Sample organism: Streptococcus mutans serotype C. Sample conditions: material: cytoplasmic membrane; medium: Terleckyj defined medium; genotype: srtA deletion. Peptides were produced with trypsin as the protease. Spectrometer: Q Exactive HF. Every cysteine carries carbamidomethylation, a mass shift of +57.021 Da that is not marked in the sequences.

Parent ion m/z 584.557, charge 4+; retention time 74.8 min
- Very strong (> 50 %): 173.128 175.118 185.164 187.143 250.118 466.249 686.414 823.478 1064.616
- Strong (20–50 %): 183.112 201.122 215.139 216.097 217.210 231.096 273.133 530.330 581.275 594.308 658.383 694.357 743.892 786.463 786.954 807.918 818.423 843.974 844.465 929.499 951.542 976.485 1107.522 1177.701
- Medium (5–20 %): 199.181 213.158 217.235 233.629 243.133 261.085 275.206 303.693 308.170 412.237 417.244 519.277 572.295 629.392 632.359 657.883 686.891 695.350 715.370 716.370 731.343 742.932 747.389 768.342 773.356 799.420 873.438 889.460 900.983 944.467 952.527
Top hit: VTNYGNN[Deamidated]SIGHILQHGVILER
Certainty: leaning
Runners-up: VTNYGN[Deamidated]NSIGHILQHGVILER, doubtful
Positional isomers that this scan does not fully resolve.
Peak labels for the leading candidate: {"175.12": "y1 +R", "417.24": "y3 +LE", "530.33": "y4 +I", "629.39": "y5 +V", "686.41": "y6 +G", "823.48": "y7 +H", "412.24": "y7^2", "951.54": "y8 +Q", "1064.62": "y9 +L", "1177.70": "y10 +I", "657.88": "y11^2 +H", "742.93": "y13^2 +IG", "786.46": "y14^2 +S", "843.97": "y15^2 +N[Deamidated]", "900.98": "y16^2 +N", "929.50": "y17^2 +G", "201.12": "b2 +VT", "183.11": "b2-H2O", "173.13": "a2", "185.16": "int. VI-CO", "213.16": "int. VI", "215.14": "int. LE-CO", "216.10": "int. TN", "243.13": "int. LE", "308.17": "int. IGH"}